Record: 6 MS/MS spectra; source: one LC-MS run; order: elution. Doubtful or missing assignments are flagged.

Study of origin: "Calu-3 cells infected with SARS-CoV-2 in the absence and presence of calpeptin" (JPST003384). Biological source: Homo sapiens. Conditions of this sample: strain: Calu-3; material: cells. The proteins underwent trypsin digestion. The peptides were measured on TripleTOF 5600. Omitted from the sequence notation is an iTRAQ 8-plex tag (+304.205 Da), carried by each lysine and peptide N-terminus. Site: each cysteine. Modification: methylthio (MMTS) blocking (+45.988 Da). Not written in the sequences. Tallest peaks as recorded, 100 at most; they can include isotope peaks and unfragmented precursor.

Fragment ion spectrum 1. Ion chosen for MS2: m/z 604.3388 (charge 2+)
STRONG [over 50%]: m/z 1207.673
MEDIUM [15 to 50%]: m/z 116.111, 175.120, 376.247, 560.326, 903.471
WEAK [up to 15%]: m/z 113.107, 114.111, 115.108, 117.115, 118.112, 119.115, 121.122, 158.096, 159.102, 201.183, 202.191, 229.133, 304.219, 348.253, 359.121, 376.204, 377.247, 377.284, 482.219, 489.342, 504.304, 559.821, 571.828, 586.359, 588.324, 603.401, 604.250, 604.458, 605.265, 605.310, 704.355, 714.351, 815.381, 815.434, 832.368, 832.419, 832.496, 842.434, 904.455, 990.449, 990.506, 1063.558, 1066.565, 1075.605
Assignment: AQVSGQSAR - 55%
Labelled peaks:
m/z 175.12: y1+ +R
m/z 704.36: y7+
m/z 832.42: y8+ +Q
m/z 376.25: b1+ +A
m/z 504.30: b2+ +Q
m/z 815.38: y8-NH3+
m/z 348.25: a1+
m/z 113.11: reporter ion
m/z 114.11: reporter ion
m/z 115.11: reporter ion
m/z 116.11: reporter ion
m/z 117.12: reporter ion
m/z 118.11: reporter ion
m/z 119.12: reporter ion
m/z 121.12: reporter ion
m/z 377.25: b1+ iso1

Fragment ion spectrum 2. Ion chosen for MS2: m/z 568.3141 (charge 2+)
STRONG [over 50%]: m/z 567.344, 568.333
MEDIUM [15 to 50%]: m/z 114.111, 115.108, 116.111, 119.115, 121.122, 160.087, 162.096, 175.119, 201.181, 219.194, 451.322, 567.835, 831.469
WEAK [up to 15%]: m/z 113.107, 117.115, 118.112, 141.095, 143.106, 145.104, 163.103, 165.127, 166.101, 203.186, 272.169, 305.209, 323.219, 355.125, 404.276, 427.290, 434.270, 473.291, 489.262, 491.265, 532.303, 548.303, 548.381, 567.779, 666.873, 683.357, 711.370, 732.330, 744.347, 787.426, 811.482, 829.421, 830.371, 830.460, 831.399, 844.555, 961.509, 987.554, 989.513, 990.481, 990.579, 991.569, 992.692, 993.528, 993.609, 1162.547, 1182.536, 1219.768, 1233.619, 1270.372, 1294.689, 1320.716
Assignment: none found

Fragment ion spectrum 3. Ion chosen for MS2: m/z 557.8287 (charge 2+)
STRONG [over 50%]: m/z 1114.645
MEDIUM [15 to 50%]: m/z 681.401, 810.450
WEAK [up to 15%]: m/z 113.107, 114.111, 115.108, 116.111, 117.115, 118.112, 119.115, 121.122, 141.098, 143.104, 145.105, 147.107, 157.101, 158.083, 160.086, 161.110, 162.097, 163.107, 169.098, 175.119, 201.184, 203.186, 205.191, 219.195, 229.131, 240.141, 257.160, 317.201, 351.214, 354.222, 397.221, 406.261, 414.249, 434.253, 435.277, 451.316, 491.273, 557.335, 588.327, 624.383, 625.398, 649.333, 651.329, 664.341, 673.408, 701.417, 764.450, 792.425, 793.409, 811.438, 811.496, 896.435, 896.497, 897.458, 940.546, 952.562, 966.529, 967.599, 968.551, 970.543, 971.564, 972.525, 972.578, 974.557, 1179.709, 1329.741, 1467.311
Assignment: EGPLPAAR - 30%; or EGLAAPPR - 20%
More than one peptide fits the precursor and some of the fragments.
Labelled peaks for the leading candidate:
m/z 175.12: y1+ +R
m/z 414.25: y4+ +PAA
m/z 624.38: y6+ +PL
m/z 681.40: y7+ +G
m/z 434.25: b1+ +E
m/z 491.27: b2+ +G
m/z 588.33: b3+ +P
m/z 701.42: b4+ +L
m/z 940.55: b7+ +PAA
m/z 229.13: y2-NH3+
m/z 397.22: y4-NH3+
m/z 406.26: a1+
m/z 1114.65: parent+
m/z 113.11: reporter ion
m/z 114.11: reporter ion
m/z 115.11: reporter ion
m/z 116.11: reporter ion
m/z 117.12: reporter ion
m/z 118.11: reporter ion
m/z 119.12: reporter ion
m/z 121.12: reporter ion

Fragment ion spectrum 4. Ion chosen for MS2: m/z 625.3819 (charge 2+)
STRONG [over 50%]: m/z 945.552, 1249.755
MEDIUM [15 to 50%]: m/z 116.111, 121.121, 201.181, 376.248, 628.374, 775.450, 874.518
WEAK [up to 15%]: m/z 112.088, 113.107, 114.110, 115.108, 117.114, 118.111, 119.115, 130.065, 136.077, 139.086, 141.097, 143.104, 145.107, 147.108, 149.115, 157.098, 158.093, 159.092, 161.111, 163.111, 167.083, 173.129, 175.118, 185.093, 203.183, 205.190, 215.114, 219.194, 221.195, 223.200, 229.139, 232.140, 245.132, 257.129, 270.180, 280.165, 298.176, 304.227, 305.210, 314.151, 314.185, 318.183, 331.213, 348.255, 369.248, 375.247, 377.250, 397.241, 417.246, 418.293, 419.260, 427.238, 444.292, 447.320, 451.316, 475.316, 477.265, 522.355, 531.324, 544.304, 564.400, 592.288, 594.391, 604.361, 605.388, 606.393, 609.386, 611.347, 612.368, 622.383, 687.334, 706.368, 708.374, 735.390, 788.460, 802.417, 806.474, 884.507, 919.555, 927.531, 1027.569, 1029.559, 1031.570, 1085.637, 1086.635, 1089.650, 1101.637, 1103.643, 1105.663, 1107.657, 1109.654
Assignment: no confident match

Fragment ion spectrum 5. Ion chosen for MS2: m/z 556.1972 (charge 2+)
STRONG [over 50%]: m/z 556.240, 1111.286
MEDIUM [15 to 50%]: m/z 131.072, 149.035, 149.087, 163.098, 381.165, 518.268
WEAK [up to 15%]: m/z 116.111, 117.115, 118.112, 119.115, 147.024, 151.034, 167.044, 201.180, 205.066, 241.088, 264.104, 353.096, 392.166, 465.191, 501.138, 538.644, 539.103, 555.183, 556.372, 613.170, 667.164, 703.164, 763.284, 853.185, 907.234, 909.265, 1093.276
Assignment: not identified

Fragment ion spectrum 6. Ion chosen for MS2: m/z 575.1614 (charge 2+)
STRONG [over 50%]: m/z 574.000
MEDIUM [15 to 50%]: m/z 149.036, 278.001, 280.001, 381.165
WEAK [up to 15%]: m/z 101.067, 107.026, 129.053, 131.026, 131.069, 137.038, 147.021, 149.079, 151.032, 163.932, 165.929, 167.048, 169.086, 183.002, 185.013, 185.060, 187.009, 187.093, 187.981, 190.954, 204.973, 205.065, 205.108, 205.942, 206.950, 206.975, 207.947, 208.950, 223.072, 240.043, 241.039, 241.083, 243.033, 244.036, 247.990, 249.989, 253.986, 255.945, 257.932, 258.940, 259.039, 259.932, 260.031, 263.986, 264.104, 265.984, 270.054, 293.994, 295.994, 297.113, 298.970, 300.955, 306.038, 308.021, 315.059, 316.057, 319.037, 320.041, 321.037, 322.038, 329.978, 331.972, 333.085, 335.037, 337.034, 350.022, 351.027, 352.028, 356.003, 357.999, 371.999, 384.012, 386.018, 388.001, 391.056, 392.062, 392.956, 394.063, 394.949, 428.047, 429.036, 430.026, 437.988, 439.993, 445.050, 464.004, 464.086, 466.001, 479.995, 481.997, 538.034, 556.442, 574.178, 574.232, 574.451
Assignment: none found